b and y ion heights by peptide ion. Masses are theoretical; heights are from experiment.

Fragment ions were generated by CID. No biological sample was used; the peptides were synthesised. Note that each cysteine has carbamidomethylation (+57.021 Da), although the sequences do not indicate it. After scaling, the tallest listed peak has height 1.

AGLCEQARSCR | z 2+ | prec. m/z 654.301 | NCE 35
242.150	0.150 "b3"
325.164	0.050 "y5^2+"
335.150	0.200 "y2"
389.193	1.000 "y6^2+"
402.181	0.125 "b4"
422.182	0.950 "y3"
453.714	0.225 "y7^2+"
487.230	0.075 "b9^2+"
531.223	0.150 "b5"
533.729	0.200 "y8^2+"
567.245	0.075 "b10^2+"
578.283	0.075 "y4"
590.271	0.600 "y9^2+"
618.782	0.225 "y10^2+"
649.320	0.050 "y5"
659.282	0.050 "b6"
730.319	0.100 "b7"
777.378	0.175 "y6"
886.420	0.525 "b8"
906.421	0.100 "y7"
973.452	0.175 "b9"
1133.483	0.375 "b10"

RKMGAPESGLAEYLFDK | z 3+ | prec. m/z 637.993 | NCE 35
262.140	0.060 "y2"
321.181	0.040 "b6^2+"
385.703	0.190 "b7^2+"
407.703	0.010 "y6^2+"
409.208	0.150 "y3"
416.244	0.030 "b3"
429.219	0.130 "b8^2+"
443.221	0.050 "y7^2+"
457.729	0.140 "b9^2+"
473.265	0.020 "b4"
499.763	0.030 "y8^2+"
514.271	0.410 "b10^2+"
522.292	0.120 "y4"
528.274	0.020 "y9^2+"
544.302	0.350 "b5"
549.790	0.380 "b11^2+"
571.790	0.020 "y10^2+"
614.311	0.210 "b12^2+"
684.838	0.150 "y12^2+"
685.356	0.610 "y5"
695.843	0.190 "b13^2+"
752.385	0.280 "b14^2+"
770.398	0.160 "b7"
814.398	0.480 "y6"
825.919	0.170 "b15^2+"
857.430	0.050 "b8"
878.435	0.010 "y16^2+"
883.433	0.280 "b16^2+"
885.435	1.000 "y7"
914.451	0.080 "b9"
998.519	0.130 "y8"
1027.535	0.110 "b10"
1055.541	0.180 "y9"
1142.573	0.180 "y10"
1271.615	0.020 "y11"

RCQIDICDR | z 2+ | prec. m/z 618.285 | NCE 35
175.119	0.030 "y1"
290.146	0.020 "y2"
317.139	0.010 "b2"
445.198	0.020 "b3"
450.177	0.020 "y3"
531.229	0.010 "b8^2+"
558.282	0.060 "b4"
563.261	0.980 "y4"
673.309	1.000 "b5"
678.288	0.050 "y5"
786.393	0.110 "b6"
791.372	0.030 "y6"
919.430	0.030 "y7"
946.423	0.050 "b7"
1061.450	0.390 "b8"
1079.461	0.100 "y8"